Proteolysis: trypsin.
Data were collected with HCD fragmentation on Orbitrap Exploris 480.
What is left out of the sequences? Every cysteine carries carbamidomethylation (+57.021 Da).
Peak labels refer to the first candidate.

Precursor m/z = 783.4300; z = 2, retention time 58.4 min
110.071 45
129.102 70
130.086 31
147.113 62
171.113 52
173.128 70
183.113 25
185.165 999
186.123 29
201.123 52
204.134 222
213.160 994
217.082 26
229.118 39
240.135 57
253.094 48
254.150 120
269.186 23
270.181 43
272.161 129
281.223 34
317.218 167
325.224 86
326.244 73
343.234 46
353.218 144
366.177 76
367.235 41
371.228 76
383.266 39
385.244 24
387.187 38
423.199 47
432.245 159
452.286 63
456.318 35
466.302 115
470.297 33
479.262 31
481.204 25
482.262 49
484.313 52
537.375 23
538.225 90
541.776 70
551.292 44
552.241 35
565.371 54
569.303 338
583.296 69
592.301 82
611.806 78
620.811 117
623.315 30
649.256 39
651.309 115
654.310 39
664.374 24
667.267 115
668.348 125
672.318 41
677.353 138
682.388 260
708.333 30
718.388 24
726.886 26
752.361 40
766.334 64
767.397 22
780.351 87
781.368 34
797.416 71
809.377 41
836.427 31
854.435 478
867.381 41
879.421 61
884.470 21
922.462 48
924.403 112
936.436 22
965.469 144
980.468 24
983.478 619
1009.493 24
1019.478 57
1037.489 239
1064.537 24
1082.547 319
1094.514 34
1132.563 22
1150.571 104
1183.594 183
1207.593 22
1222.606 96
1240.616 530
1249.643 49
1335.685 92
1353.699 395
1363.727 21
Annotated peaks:
147.113 y(1)
204.134 y(2)
317.218 y(3)
432.245 y(4)
569.303 y(5)
682.388 y(6)
797.416 y(7)
854.435 y(8)
983.478 y(9)
1082.547 y(10)
541.776 y(10)^2
1183.594 y(11)
592.301 y(11)^2
1240.616 y(12)
620.811 y(12)^2
1353.699 y(13)
677.353 y(13)^2
726.886 y(14)^2
213.160 b(2)
326.244 b(3)
383.266 b(4)
484.313 b(5)
884.470 b(9)
1249.643 b(12)
129.102 y(1)-18
130.086 y(1)-17
186.123 y(2)-18
551.292 y(5)-18
664.374 y(6)-18
836.427 y(8)-18
965.469 y(9)-18
1064.537 y(10)-18
583.296 y(11)-18^2
1222.606 y(12)-18
611.806 y(12)-18^2
1335.685 y(13)-18
668.348 y(13)-18^2
466.302 b(5)-18
565.371 b(6)-18
185.165 a(2)
456.318 a(5)
171.113 internal-LG
173.128 internal-TV-28
183.113 internal-TV-18
201.123 internal-TV
229.118 internal-VE
253.094 internal-HD
254.150 internal-LGT-18
270.181 internal-VLG
272.161 internal-LGT
366.177 internal-DIH
371.228 internal-VLGT
387.187 internal-GTVE
423.199 internal-GDIH
479.262 internal-IHDI
481.204 internal-DIHD
110.071 imm H
Interpretation: IVLGTVEGDIHDIGK
Probability: 75%
Other candidates: IVLGTVEGDLHDIGK (20%)